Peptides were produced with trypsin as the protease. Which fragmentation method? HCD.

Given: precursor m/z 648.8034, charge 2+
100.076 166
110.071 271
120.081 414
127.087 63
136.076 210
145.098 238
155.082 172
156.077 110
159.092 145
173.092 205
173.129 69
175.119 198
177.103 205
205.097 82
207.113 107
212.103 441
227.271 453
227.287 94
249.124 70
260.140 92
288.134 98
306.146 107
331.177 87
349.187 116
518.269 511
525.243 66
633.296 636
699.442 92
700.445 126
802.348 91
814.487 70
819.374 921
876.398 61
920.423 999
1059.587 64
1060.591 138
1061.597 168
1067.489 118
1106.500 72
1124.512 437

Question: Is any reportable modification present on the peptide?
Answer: No.

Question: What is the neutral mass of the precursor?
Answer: A neutral mass of 1295.592 Da follows from (m/z − 1.00728) × 2.

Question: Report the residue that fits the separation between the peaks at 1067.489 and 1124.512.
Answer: The interval measures 57.023 and matches glycine (G), residue mass 57.021.

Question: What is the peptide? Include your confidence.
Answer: ATGFTWDTQNR [secure]

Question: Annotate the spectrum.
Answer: 175.119 = y1; 518.269 = y4; 633.296 = y5; 819.374 = y6; 920.423 = y7; 1067.489 = y8; 1124.512 = y9; 173.092 = b2; 802.348 = y6-17; 525.243 = y8-18^2+; 1106.500 = y9-18; 155.082 = b2-18; 212.103 = b3-18; 145.098 = a2; 177.103 = internal-GF-28; 205.097 = internal-GF; 249.124 = internal-FT; 260.140 = internal-TW-28; 288.134 = internal-TW; 306.146 = internal-TGF; 120.081 = Imm-F; 159.092 = Imm-W

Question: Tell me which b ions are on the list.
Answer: b2.

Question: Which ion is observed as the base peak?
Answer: You are looking at y7 at m/z 920.423, which corresponds to the last 7 residues (TWDTQNR), charge 1+.